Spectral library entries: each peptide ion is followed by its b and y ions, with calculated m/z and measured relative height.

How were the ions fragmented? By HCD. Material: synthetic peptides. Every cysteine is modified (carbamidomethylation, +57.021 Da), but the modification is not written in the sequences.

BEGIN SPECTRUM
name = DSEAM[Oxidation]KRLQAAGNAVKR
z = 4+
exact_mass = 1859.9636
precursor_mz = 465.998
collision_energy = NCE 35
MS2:
moz: 152.11 y: 20 id: y2²⁺
moz: 175.12 y: 719 id: y1
moz: 201.64 y: 120 id: y3²⁺
moz: 203.07 y: 380 id: b2
moz: 237.16 y: 220 id: y4²⁺
moz: 294.18 y: 90 id: y5²⁺
moz: 303.21 y: 999 id: y2
moz: 322.70 y: 160 id: y6²⁺
moz: 332.11 y: 170 id: b3
moz: 358.21 y: 170 id: y7²⁺
moz: 393.73 y: 120 id: y8²⁺
moz: 395.24 y: 230 id: y11³⁺
moz: 402.28 y: 779 id: y3
moz: 403.15 y: 100 id: b4
moz: 437.94 y: 190 id: y12³⁺
moz: 457.76 y: 50 id: y9²⁺
moz: 473.32 y: 559 id: y4
moz: 486.95 y: 220 id: y13³⁺
moz: 510.63 y: 549 id: y14³⁺
moz: 514.30 y: 40 id: y10²⁺
moz: 538.26 y: 40 id: b9²⁺
moz: 553.64 y: 250 id: y15³⁺
moz: 573.78 y: 80 id: b10²⁺
moz: 582.65 y: 110 id: y16³⁺
moz: 587.36 y: 240 id: y5
moz: 592.35 y: 200 id: y11²⁺
moz: 609.30 y: 40 id: b11²⁺
moz: 637.81 y: 120 id: b12²⁺
moz: 644.38 y: 719 id: y6
moz: 656.40 y: 400 id: y12²⁺
moz: 694.83 y: 170 id: b13²⁺
moz: 715.42 y: 340 id: y7
moz: 729.92 y: 80 id: y13²⁺
moz: 765.44 y: 60 id: y14²⁺
moz: 786.46 y: 260 id: y8
moz: 914.52 y: 40 id: y9
END SPECTRUM

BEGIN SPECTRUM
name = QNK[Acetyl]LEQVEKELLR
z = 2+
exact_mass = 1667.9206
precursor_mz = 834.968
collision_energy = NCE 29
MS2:
moz: 175.12 y: 340 id: y1
moz: 243.11 y: 150 id: b2
moz: 288.20 y: 50 id: y2
moz: 401.29 y: 190 id: y3
moz: 413.21 y: 410 id: b3
moz: 526.30 y: 60 id: b4
moz: 530.33 y: 220 id: y4
moz: 628.86 y: 70 id: y10²⁺
moz: 655.34 y: 70 id: b5
moz: 658.42 y: 290 id: y5
moz: 713.92 y: 430 id: y11²⁺
moz: 770.94 y: 270 id: y12²⁺
moz: 787.47 y: 430 id: y6
moz: 886.54 y: 390 id: y7
moz: 1014.59 y: 440 id: y8
moz: 1143.64 y: 999 id: y9
moz: 1256.72 y: 509 id: y10
moz: 1426.83 y: 230 id: y11
END SPECTRUM

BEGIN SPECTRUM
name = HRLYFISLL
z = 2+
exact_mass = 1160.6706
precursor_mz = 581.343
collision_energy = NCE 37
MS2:
moz: 132.10 y: 240 id: y1
moz: 245.19 y: 180 id: y2
moz: 285.66 y: 180 id: b4²⁺
moz: 294.17 y: 170 id: b2
moz: 359.20 y: 430 id: b5²⁺
moz: 407.25 y: 60 id: b3
moz: 415.74 y: 70 id: b6²⁺
moz: 459.25 y: 150 id: b7²⁺
moz: 570.31 y: 340 id: b4
moz: 717.38 y: 999 id: b5
moz: 830.47 y: 240 id: b6
moz: 917.50 y: 380 id: b7
moz: 1030.58 y: 70 id: b8
END SPECTRUM

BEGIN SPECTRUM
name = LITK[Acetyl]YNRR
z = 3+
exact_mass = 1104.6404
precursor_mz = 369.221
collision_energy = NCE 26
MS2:
moz: 175.12 y: 30 id: y1
moz: 227.18 y: 20 id: b2
moz: 389.72 y: 30 id: y5²⁺
moz: 440.24 y: 999 id: y6²⁺
moz: 496.79 y: 430 id: y7²⁺
END SPECTRUM

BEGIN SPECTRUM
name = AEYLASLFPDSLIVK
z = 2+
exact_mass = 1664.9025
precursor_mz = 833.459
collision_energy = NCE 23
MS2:
moz: 147.11 y: 70 id: y1
moz: 201.09 y: 80 id: b2
moz: 246.18 y: 80 id: y2
moz: 359.27 y: 50 id: y3
moz: 364.15 y: 460 id: b3
moz: 472.35 y: 10 id: y4
moz: 477.23 y: 290 id: b4
moz: 548.27 y: 340 id: b5
moz: 559.38 y: 30 id: y5
moz: 635.30 y: 180 id: b6
moz: 651.89 y: 30 id: y12²⁺
moz: 674.41 y: 20 id: y6
moz: 733.42 y: 120 id: y13²⁺
moz: 748.39 y: 190 id: b7
moz: 771.46 y: 779 id: y7
moz: 895.46 y: 180 id: b8
moz: 918.53 y: 999 id: y8
moz: 1031.61 y: 240 id: y9
moz: 1118.65 y: 569 id: y10
moz: 1189.68 y: 390 id: y11
moz: 1302.77 y: 70 id: y12
moz: 1420.74 y: 20 id: b13
moz: 1465.83 y: 10 id: y13
moz: 1519.80 y: 10 id: b14
END SPECTRUM

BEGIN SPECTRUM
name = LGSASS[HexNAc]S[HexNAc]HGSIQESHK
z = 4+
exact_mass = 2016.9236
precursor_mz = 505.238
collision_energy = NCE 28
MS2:
moz: 147.11 y: 170 id: y1
moz: 171.11 y: 999 id: b2
moz: 258.14 y: 380 id: b3
moz: 284.17 y: 320 id: y2
moz: 329.18 y: 40 id: b4
moz: 371.20 y: 400 id: y3
moz: 416.21 y: 50 id: b5
moz: 500.25 y: 320 id: y4
moz: 511.75 y: 140 id: y9²⁺
moz: 628.30 y: 260 id: y5
moz: 828.42 y: 200 id: y7
moz: 885.44 y: 729 id: y8
moz: 1022.50 y: 300 id: y9
END SPECTRUM

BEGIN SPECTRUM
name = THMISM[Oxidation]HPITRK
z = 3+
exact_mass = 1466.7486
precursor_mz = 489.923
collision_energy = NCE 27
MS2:
moz: 239.11 y: 599 id: b2
moz: 307.70 y: 381 id: y5²⁺
moz: 370.15 y: 145 id: b3
moz: 376.23 y: 36 id: y6²⁺
moz: 404.26 y: 54 id: y3
moz: 427.69 y: 127 id: b7²⁺
moz: 483.24 y: 54 id: b4
moz: 493.27 y: 145 id: y8²⁺
moz: 517.35 y: 54 id: y4
moz: 549.81 y: 236 id: y9²⁺
moz: 614.40 y: 490 id: y5
moz: 615.33 y: 999 id: y10²⁺
moz: 717.31 y: 54 id: b6
moz: 751.46 y: 36 id: y6
moz: 854.36 y: 54 id: b7
END SPECTRUM

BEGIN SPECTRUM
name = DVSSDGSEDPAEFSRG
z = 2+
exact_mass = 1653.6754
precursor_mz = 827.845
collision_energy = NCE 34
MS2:
moz: 215.10 y: 190 id: b2
moz: 232.14 y: 20 id: y2
moz: 302.13 y: 70 id: b3
moz: 319.17 y: 80 id: y3
moz: 466.24 y: 190 id: y4
moz: 595.28 y: 60 id: y5
moz: 666.32 y: 40 id: y6
moz: 763.37 y: 999 id: y7
moz: 878.40 y: 140 id: y8
moz: 1007.44 y: 100 id: y9
moz: 1094.47 y: 70 id: y10
moz: 1151.50 y: 160 id: y11
moz: 1266.52 y: 60 id: y12
moz: 1353.56 y: 40 id: y13
moz: 1440.59 y: 40 id: y14
END SPECTRUM

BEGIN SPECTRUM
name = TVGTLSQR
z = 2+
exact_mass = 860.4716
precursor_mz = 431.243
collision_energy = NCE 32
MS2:
moz: 175.12 y: 120 id: y1
moz: 201.12 y: 130 id: b2
moz: 258.14 y: 20 id: b3
moz: 303.18 y: 20 id: y2
moz: 359.19 y: 10 id: b4
moz: 390.21 y: 80 id: y3
moz: 503.29 y: 70 id: y4
moz: 604.34 y: 50 id: y5
moz: 661.36 y: 999 id: y6
moz: 760.43 y: 30 id: y7
END SPECTRUM

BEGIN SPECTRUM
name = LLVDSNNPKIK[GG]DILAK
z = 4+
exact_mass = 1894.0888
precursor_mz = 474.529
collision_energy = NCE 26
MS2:
moz: 147.11 y: 70 id: y1
moz: 218.15 y: 70 id: y2
moz: 227.18 y: 420 id: b2
moz: 326.24 y: 30 id: b3
moz: 331.23 y: 80 id: y3
moz: 380.58 y: 50 id: y9³⁺
moz: 441.27 y: 40 id: b4
moz: 444.32 y: 70 id: y4
moz: 446.26 y: 20 id: b11³⁺
moz: 457.79 y: 30 id: y7²⁺
moz: 521.83 y: 30 id: y8²⁺
moz: 523.96 y: 30 id: y13³⁺
moz: 528.30 y: 20 id: b5
moz: 556.98 y: 330 id: y14³⁺
moz: 559.34 y: 50 id: y5
moz: 570.36 y: 460 id: y9²⁺
moz: 594.68 y: 20 id: y15³⁺
moz: 627.38 y: 150 id: y10²⁺
moz: 642.35 y: 20 id: b6
moz: 684.40 y: 110 id: y11²⁺
moz: 726.40 y: 20 id: b12²⁺
moz: 727.92 y: 519 id: y12²⁺
moz: 785.43 y: 999 id: y13²⁺
moz: 834.97 y: 70 id: y14²⁺
moz: 914.57 y: 30 id: y7
END SPECTRUM

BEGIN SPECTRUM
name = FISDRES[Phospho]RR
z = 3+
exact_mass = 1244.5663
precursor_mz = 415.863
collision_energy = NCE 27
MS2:
moz: 175.12 y: 100 id: y1
moz: 261.16 y: 60 id: b2
moz: 392.18 y: 90 id: y5²⁺
moz: 449.70 y: 20 id: y6²⁺
moz: 493.21 y: 999 id: y7²⁺
moz: 498.22 y: 40 id: y3
moz: 549.76 y: 290 id: y8²⁺
END SPECTRUM

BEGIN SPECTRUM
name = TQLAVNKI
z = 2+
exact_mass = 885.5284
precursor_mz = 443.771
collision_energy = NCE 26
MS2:
moz: 132.10 y: 120 id: y1
moz: 230.11 y: 999 id: b2
moz: 260.20 y: 110 id: y2
moz: 343.20 y: 170 id: b3
moz: 374.24 y: 160 id: y3
moz: 393.25 y: 30 id: y7²⁺
moz: 414.23 y: 80 id: b4
moz: 473.31 y: 140 id: y4
moz: 513.30 y: 40 id: b5
moz: 544.35 y: 440 id: y5
moz: 657.43 y: 949 id: y6
moz: 755.44 y: 30 id: b7
END SPECTRUM